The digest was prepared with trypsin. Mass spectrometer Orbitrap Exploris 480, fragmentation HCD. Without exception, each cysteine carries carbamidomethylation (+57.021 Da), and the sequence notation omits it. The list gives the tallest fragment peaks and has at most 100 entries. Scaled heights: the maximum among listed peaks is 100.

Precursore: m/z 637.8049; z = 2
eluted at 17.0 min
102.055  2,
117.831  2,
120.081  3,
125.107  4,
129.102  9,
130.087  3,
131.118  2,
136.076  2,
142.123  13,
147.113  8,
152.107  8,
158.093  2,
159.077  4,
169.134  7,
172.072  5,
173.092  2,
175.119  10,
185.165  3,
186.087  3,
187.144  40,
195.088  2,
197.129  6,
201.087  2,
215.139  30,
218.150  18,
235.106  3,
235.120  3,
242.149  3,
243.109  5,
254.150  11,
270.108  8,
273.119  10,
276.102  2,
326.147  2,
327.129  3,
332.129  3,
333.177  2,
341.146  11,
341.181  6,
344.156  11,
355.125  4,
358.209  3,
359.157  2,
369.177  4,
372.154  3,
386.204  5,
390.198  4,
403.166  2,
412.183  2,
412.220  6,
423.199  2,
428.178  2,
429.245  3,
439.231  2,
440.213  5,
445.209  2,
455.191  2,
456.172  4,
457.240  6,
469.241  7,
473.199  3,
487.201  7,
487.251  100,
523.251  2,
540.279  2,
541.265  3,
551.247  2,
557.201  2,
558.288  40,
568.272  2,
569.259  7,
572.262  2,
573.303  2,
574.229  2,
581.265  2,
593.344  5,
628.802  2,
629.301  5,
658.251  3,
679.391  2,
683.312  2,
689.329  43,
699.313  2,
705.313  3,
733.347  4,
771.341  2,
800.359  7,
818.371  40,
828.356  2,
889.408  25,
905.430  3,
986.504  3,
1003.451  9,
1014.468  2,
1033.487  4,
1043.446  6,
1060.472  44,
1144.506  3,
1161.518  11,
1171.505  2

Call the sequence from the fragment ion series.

Converting the precursor at m/z 637.8049 (2+) to neutral mass gives 1273.595 Da.

From a start of water plus a proton (19.018), the y ions read from the C-terminal end:
y1 147.113: +128.095 = K
y2 218.150: +71.037 = A
y3 333.177: +115.027 = D
y4 390.198: +57.021 = G
y5 487.251: +97.053 = P
y6 558.288: +71.037 = A
y7 689.329: +131.041 = M
y8 818.371: +129.042 = E
y9 889.408: +71.037 = A
y10 1003.451: +114.043 = N
y11 1060.472: +57.021 = G
y12 1161.518: +101.046 = T
MH+ - last y ion: 113.08 = L/I

Here is the b series, read from the N-terminus and starting from a proton (1.007):
b2 215.139: +214.132 = a gap that may be L/I + T (this step gives no order)
b4 386.204: +171.065 = a gap that may be G + N (this step gives no order)
b5 457.240: +71.036 = A

It matches LTGNAEMAPGDAK, which is 1273.597 Da by calculation. Caveat: nothing in these steps tells L from I.

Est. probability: 99%
Fragment ions: 487.251 is y5 | 1060.472 is y11 | 689.329 is y7 | 558.288 is y6 | 187.144 is a2 | 818.371 is y8 | 215.139 is b2 | 889.408 is y9 | 218.150 is y2 | 344.156 is int(TGNA) | 1161.518 is y12 | 341.146 is int(APGD) | 254.150 is b3-H2O | 273.119 is int(TGN) | 129.102 is y1-H2O | 1003.451 is y10 | 147.113 is y1 | 270.108 is int(PGD) | 569.259 is b6-NH3 | 469.241 is y5-H2O | 800.359 is y8-H2O | 457.240 is b5 | 197.129 is b2-H2O | 1043.446 is y11-NH3 | 172.072 is int(GN) | 386.204 is b4 | 243.109 is int(GNA) | 440.213 is b5-NH3 | 369.177 is b4-NH3 | 390.198 is y4 | 159.077 is int(TG) | 130.087 is y1-NH3 | 186.087 is int(NA) | 429.245 is a5 | 541.265 is y6-NH3 | 372.154 is int(GNAE) | 358.209 is a4 | 332.129 is int(AEM) | 568.272 is b6-H2O | 540.279 is y6-H2O | 102.055 is E immonium | 201.087 is int(AE) | 628.802 is precursor-H2O++ | 572.262 is y12-H2O++ | 771.341 is b8-NH3 | 439.231 is b5-H2O | 699.313 is b7-H2O | 403.166 is int(AEMA) | 333.177 is y3 | 158.093 is int(NA-CO) | 445.209 is y9++ | 581.265 is y12++ | 173.092 is int(AE-CO)